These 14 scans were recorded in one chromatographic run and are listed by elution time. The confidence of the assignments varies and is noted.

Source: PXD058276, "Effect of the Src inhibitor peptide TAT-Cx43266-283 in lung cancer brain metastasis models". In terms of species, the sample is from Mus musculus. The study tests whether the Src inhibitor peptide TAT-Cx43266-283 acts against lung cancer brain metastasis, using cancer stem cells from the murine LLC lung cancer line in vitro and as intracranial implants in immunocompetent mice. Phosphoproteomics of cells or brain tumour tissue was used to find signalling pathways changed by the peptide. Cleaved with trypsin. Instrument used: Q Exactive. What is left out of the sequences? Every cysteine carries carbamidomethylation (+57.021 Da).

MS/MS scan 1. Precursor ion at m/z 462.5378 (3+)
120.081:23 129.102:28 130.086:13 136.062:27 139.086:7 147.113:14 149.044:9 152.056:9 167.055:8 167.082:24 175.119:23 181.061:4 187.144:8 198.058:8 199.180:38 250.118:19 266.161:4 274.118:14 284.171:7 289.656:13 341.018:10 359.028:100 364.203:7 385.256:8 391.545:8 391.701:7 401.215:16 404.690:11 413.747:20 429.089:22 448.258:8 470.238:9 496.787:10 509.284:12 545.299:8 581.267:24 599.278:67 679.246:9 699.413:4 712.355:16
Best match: unidentified

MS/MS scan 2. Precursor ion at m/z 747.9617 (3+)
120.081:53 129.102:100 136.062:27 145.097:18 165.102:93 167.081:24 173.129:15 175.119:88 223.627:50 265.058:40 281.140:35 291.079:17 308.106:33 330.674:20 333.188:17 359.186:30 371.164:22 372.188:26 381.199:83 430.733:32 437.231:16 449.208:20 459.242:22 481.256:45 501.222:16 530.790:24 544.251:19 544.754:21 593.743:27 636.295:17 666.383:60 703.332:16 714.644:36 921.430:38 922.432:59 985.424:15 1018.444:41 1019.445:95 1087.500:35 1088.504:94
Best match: unidentified

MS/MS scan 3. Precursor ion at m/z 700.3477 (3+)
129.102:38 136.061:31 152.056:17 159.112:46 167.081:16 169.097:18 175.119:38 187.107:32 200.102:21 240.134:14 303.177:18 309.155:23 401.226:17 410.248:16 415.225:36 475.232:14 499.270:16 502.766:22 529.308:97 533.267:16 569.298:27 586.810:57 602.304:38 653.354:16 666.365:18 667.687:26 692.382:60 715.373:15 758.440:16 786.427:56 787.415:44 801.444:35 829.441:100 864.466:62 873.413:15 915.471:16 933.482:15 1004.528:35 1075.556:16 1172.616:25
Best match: unknown

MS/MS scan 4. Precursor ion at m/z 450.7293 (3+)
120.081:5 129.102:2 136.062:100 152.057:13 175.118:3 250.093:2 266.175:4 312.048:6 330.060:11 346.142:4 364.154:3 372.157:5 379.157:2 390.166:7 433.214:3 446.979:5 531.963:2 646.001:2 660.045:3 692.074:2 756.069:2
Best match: unidentified

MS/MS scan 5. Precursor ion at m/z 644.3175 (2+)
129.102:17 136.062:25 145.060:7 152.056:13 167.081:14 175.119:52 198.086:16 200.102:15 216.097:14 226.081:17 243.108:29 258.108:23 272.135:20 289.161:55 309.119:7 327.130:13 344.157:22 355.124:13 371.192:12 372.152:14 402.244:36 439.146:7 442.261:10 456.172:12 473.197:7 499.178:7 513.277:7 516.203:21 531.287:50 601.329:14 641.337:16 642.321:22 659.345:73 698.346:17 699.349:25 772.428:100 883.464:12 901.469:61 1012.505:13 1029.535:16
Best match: EQEEADIAARR [20%]; or DQIRELENDR [10%]
Interpreted peaks (top candidate): y_1 = 175.119 | b_2 = 258.108 | ADIA internal = 371.192 | b_4 = 516.203 | y_7 = 772.428 | y_8-H2O = 883.464 | y_8 = 901.469 | y_9-H2O = 1012.505

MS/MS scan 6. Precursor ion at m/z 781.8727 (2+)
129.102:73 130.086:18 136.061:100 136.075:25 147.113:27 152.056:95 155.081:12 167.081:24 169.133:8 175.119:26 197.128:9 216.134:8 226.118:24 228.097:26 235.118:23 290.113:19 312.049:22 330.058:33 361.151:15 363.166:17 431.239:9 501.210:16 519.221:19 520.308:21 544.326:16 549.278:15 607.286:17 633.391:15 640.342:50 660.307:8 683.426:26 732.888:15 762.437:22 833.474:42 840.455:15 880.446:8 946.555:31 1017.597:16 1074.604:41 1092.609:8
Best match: no confident match

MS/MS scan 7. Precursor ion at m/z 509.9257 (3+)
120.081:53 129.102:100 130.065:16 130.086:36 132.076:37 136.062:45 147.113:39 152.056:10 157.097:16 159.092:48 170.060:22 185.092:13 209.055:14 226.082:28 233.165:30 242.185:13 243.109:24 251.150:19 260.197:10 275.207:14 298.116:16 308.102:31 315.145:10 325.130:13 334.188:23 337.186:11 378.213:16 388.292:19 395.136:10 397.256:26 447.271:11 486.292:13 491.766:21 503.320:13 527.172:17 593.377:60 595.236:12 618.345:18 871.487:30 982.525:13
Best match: LFQEDNGMPVHLK [90%]
Interpreted peaks: imm(F) = 120.081 | y_1-H2O = 129.102 | y_1-NH3 = 130.086 | y_1 = 147.113 | a_2 = 233.165 | y_2-H2O = 242.185 | y_2 = 260.197 | PVH internal = 334.188 | y_3 = 397.256 | PVHL internal = 447.271 | y_5 = 593.377

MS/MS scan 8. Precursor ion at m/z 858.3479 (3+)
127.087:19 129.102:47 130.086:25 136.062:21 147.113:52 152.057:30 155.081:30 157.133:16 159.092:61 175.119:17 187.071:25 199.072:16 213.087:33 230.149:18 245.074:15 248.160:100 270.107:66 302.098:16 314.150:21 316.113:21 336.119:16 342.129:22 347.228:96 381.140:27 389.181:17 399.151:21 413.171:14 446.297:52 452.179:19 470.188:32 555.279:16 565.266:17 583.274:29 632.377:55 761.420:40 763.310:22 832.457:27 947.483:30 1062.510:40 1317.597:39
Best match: no peptide assigned

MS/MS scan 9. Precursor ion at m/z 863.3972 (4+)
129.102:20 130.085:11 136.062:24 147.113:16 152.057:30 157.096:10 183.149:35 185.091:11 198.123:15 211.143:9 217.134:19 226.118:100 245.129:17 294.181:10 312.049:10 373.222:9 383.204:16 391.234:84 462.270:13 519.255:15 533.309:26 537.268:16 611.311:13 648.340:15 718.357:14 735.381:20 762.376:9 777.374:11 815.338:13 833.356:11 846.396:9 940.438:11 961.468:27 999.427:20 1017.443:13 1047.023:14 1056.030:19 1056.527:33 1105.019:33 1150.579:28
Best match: unknown

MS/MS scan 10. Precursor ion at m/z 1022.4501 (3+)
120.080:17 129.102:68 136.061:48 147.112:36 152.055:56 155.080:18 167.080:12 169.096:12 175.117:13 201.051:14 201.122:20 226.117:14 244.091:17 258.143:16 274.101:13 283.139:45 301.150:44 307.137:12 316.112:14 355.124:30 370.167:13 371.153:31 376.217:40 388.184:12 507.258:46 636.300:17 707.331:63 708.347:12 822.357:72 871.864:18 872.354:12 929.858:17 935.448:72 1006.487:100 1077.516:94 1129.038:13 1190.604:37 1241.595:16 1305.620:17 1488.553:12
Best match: unknown

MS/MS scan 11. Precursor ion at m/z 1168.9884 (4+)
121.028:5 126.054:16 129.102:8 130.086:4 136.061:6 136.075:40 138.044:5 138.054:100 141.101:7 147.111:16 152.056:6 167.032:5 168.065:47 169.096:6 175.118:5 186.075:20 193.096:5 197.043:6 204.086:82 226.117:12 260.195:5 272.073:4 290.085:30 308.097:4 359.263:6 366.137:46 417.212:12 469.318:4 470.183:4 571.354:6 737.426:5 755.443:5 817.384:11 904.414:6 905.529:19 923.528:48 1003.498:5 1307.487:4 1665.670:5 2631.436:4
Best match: no peptide assigned

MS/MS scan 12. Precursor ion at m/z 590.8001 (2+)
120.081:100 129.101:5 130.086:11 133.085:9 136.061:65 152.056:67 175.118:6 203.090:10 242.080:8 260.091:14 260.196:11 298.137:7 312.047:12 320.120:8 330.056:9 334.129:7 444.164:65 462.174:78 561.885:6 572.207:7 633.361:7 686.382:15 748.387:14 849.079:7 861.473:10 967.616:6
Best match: DGFIDLMELK [90%]
Interpreted peaks: imm(F) = 120.081 | y_1-H2O = 129.101 | y_1-NH3 = 130.086 | y_2 = 260.196 | b_3 = 320.120 | y_5 = 633.361 | y_6 = 748.387 | y_7 = 861.473

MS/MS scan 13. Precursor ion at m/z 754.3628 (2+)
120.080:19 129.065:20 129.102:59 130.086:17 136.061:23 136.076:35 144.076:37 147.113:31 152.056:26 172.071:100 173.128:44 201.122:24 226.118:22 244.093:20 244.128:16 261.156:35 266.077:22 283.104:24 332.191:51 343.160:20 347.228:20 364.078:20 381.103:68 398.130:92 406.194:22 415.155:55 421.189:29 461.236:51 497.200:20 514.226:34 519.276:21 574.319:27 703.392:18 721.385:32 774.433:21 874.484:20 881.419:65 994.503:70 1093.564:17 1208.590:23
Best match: unidentified

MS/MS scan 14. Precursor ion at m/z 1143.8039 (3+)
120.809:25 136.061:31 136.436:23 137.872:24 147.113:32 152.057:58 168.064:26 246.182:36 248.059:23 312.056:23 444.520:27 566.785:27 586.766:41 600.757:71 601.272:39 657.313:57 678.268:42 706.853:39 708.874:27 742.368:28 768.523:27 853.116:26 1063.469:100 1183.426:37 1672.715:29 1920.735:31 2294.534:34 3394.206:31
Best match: unassigned